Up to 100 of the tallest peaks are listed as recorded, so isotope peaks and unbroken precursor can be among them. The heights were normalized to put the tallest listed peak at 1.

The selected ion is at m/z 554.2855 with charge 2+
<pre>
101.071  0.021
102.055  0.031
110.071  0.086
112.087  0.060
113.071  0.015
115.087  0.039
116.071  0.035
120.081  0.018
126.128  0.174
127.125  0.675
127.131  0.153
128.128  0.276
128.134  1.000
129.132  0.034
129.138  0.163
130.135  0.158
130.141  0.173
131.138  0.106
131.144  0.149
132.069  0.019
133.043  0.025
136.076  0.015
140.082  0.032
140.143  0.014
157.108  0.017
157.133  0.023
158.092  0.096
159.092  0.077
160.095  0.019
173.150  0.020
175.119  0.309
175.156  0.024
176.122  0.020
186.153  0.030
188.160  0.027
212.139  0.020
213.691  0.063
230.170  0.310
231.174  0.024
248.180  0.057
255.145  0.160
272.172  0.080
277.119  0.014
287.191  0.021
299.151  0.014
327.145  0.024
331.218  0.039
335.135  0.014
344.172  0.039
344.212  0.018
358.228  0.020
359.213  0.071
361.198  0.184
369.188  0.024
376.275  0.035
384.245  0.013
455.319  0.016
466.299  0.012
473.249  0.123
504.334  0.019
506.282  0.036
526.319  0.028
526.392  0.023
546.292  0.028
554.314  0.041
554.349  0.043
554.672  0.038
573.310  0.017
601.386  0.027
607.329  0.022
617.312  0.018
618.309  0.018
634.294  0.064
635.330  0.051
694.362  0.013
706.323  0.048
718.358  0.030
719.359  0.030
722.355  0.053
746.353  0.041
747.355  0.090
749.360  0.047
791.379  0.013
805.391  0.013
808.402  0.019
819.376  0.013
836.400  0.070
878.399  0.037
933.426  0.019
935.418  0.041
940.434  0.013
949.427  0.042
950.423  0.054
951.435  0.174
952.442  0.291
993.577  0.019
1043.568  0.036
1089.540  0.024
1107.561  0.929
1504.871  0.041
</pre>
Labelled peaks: imm(E) 102.055, imm(R-NH3) 112.087, imm(F) 120.081, reporter 126.128, reporter 127.125, reporter 127.131, reporter 128.128, reporter 128.134, reporter 129.132, reporter 129.138, reporter 130.135, reporter 130.141, reporter 131.138, reporter 131.144, y1-H2O 157.108, y1-NH3 158.092, y1 175.119, y1 isotope 176.122, tag ion 230.170, tag ion isotope 231.174, y2-NH3 255.145, y2 272.172, a1 331.218, b1 359.213, y3-NH3 369.188, y4 473.249, b2 506.282, a3 607.329, b3-H2O 617.312, b3 635.330, a4 694.362, b4 722.355, y6 749.360, a5 808.402, b5-NH3 819.376, b5 836.400, p 1107.561
First choice: [+229.1629]-EFESNPR (95%)
PTMs: a TMT 6/10/11-plex tag on the N-terminus
Formula: C45[13C]4H75N12[15N]O16
Calculated monoisotopic mass: 1106.5559 Da
Mass error: +0.5 ppm
Matched intensity: 70%
Bond coverage: 6 of 6
Protein: Integrin alpha-8 (ITGA8, P53708)
Protein positions: 349-355
Species: Homo sapiens

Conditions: The sample was prepared from Homo sapiens. Recorded for this sample: material: esophageal biopsy; multiplexed: Barrett's esophagus, paired adjacent normal and non-Barrett's control biopsies. Digestion enzyme: trypsin. MS used: Q Exactive HF-X. Peaks come from MaxQuant's processed lists, in which most multiply charged fragments are given as 1+.